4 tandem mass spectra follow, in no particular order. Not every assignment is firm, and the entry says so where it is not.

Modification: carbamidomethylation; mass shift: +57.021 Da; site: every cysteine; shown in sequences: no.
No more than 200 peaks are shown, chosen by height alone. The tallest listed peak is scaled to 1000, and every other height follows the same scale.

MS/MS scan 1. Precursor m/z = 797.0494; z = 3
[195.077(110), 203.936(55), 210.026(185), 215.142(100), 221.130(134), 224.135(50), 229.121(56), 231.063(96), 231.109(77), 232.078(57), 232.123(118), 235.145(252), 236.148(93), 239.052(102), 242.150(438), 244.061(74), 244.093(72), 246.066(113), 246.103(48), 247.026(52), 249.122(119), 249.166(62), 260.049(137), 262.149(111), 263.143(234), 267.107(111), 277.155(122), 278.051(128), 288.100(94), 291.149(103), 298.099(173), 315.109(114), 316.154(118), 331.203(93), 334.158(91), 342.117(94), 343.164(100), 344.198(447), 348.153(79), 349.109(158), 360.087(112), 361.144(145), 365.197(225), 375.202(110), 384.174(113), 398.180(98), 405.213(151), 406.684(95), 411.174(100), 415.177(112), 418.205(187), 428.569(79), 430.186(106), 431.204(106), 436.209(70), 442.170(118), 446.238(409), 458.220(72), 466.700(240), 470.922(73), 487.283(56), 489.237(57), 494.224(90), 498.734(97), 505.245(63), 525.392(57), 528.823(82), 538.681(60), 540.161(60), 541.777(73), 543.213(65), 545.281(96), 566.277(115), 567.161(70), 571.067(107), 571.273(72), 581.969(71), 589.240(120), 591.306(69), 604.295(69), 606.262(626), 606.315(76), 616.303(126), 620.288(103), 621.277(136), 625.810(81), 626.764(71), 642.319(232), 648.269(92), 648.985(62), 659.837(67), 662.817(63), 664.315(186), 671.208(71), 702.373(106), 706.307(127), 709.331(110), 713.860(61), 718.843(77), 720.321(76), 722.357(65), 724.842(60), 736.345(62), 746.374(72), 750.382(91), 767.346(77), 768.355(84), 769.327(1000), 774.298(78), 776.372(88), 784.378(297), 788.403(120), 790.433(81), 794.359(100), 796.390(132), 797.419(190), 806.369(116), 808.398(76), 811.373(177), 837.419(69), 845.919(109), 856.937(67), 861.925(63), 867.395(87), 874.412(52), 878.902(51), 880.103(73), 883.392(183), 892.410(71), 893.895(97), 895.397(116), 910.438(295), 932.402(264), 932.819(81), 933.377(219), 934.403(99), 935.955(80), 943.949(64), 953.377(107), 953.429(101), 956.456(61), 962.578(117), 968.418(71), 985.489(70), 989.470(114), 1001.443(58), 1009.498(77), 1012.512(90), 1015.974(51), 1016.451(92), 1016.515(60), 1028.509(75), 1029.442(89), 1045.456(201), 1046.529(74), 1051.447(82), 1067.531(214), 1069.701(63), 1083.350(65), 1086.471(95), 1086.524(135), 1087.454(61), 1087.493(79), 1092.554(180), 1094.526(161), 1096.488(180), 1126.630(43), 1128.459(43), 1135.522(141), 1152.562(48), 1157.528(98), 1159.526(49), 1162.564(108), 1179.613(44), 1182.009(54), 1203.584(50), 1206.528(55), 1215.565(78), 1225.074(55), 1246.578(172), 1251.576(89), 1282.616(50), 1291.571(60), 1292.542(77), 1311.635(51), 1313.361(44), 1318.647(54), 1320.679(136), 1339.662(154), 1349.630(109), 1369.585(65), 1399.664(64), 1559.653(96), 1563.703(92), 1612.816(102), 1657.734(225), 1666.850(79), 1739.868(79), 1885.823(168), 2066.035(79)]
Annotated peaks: y7 (806.369); y8 (953.429); y10 (1215.565); y13^2+ (736.345); y15 (1657.734); y16^2+ (893.895); y17 (1885.823); b3 (242.150); y18-H2O^2+ (1015.974); y18-NH3^2+ (1016.451); b3-H2O (224.135); b12-NH3 (1157.528)
Proposed peptide: GALVYVEADAANYVFERDDGSK
Match confidence: very likely
Elemental formula: C105H157N27O37
Intensity explained: 7%
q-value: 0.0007
Order taken from the database: G1-L3, V4-Y5, A8-D9, A10-N12, Y13-V14, E16-K22

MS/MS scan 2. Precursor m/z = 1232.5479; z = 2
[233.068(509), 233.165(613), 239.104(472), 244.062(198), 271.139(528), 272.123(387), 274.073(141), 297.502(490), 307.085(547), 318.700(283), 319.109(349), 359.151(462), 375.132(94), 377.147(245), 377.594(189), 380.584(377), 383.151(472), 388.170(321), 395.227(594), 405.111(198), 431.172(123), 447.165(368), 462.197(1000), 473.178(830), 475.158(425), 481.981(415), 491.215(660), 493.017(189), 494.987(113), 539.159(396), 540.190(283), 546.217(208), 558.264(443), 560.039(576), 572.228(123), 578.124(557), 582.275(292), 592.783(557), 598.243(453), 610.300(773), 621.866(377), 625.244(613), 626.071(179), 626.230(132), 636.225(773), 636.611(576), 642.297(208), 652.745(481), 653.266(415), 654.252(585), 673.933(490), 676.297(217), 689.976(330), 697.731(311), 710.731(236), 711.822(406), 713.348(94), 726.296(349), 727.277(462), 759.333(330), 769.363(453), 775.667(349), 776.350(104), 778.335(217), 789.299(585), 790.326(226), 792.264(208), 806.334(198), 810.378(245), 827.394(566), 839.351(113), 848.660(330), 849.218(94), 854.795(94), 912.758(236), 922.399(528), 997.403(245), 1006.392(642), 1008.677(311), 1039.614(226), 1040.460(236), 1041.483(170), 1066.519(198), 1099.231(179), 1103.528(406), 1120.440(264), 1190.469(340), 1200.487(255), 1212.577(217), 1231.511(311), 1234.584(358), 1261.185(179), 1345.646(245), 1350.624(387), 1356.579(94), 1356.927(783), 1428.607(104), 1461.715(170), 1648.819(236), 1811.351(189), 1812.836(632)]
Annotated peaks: y6 (642.297); y7 (713.348); y8 (827.394); y10 (1103.528); b5 (653.266); y8-NH3 (810.378); b4-NH3 (473.178); b5-NH3 (636.225)
Proposed peptide: LM(ox)DNYYSTLDELYNASSSAYK
Match confidence: very likely
Elemental formula: C108H158N24O40S
Intensity explained: 10%
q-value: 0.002
Order taken from the database: L1-Y5, Y6-E11, L12-Y13, S16-K21

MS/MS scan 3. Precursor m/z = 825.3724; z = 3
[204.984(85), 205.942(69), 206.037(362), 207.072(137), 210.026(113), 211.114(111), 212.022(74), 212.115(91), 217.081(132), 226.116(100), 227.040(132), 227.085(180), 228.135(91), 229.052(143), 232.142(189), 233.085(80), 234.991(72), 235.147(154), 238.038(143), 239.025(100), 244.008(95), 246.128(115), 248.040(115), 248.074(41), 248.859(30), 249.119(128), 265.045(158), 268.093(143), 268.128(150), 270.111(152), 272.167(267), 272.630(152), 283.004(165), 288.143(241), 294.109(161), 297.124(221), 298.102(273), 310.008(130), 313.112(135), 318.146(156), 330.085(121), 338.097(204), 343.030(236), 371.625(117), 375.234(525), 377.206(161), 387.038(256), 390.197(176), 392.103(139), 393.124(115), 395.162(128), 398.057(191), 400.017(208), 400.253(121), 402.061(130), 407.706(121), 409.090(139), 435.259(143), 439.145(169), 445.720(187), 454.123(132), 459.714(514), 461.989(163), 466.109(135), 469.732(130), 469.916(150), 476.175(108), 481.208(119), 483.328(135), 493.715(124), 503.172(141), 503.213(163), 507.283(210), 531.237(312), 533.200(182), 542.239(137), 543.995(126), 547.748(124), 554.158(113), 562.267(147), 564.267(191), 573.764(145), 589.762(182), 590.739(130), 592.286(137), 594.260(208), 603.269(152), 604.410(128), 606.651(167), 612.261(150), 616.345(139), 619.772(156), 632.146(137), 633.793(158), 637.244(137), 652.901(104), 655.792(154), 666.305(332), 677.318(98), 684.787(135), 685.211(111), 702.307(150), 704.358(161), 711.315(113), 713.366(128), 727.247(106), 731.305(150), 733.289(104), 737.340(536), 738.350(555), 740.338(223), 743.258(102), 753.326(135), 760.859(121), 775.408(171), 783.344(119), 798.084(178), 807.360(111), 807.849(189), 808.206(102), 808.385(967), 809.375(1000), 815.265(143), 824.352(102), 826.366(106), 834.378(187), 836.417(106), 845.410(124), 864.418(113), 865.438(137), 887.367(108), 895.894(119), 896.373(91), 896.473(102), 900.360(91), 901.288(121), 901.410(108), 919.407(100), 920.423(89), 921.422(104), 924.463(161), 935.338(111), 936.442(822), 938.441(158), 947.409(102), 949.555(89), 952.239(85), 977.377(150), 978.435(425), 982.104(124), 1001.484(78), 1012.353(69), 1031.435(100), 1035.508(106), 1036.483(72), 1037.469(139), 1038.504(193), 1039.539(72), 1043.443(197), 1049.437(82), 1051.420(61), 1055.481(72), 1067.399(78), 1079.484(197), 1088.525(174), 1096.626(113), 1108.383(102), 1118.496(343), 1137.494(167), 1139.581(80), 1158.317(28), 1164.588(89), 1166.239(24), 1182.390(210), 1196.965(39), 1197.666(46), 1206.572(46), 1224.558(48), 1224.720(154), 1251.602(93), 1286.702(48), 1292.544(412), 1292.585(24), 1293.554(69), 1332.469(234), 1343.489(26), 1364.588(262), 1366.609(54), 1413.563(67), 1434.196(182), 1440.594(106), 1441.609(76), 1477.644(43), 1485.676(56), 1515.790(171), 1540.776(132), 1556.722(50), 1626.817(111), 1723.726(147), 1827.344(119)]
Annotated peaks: y3 (375.234); y5 (666.305); y6 (737.340); y7 (808.385); y8 (936.442); y9 (1035.508); y11 (1251.602); b4 (562.267); b8 (978.435); b9 (1079.484); b11^2+ (612.261); b12^2+ (655.792); y8-NH3 (919.407); y8-H2O^2+ (459.714); y10-H2O^2+ (573.764); y14-NH3^2+ (740.338); b4-H2O^2+ (272.630); b7-H2O (845.410); b8-NH3^2+ (481.208); b9-H2O^2+ (531.237); b10-H2O (1118.496); b11-H2O^2+ (603.269); b12-H2O (1292.544); b13-H2O^2+ (711.315); b17-H2O^2+ (895.894); a2 (249.119); PGD internal (270.111); CMT internal (393.124); b12-H2O iso1 (1293.554)
Proposed peptide: EFERFPGDTGSSEVQAACMTVR
Match confidence: very likely
Elemental formula: C103H160N30O37S2
Intensity explained: 25%
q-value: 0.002
Order taken from the database: E1-R4, F5-D8, G10-S11, C18-M19, T20-R22

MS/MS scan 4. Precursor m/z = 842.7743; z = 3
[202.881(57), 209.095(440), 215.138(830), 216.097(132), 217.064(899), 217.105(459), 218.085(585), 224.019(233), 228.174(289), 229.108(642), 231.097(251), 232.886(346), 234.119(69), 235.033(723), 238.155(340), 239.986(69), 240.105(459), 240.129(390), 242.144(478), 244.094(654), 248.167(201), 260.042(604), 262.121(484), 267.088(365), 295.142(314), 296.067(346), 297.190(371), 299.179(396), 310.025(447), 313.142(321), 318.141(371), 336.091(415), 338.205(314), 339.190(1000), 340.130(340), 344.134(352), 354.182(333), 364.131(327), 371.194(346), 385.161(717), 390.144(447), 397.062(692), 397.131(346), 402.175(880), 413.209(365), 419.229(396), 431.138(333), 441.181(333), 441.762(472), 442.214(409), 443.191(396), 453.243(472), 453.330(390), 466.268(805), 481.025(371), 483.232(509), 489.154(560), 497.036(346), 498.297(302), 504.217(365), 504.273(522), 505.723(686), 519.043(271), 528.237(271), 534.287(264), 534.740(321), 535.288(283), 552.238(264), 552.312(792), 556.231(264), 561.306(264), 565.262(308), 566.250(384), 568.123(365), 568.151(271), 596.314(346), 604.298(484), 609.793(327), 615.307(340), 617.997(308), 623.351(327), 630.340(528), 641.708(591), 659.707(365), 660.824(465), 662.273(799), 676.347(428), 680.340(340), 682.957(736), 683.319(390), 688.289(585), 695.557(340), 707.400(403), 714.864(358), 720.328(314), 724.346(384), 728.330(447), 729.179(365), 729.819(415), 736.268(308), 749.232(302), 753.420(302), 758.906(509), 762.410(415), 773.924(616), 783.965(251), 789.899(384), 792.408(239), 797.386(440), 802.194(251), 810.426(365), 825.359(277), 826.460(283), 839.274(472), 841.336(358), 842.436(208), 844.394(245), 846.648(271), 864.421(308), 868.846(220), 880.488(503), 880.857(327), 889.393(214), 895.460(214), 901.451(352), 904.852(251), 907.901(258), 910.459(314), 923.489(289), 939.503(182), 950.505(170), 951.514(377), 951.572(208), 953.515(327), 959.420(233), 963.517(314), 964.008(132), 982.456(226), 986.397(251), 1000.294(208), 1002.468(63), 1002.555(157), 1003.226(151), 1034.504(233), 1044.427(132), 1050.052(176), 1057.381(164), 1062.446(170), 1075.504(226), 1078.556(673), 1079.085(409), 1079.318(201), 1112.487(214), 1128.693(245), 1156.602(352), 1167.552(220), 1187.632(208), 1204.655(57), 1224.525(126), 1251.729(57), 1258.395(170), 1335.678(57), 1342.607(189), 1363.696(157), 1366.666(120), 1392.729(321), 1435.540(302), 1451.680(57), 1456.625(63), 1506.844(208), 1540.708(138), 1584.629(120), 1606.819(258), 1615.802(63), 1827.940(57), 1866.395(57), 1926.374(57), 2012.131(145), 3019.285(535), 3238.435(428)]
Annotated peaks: y4 (466.268); y6 (707.400); y18^2+ (1050.052); y19^2+ (1078.556); b3 (371.194); b14^2+ (797.386); b16^2+ (910.459); b16-H2O^2+ (901.451); a2 (215.138)
Proposed peptide: ELQGSSSEDLYDRLLLLQYVGK
Match confidence: toss-up

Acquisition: Sample organism: Saccharomyces cerevisiae. Digestion enzyme: trypsin. Tandem mass spectra were obtained on impact II. Note that fragments of known charge are reported as if singly charged.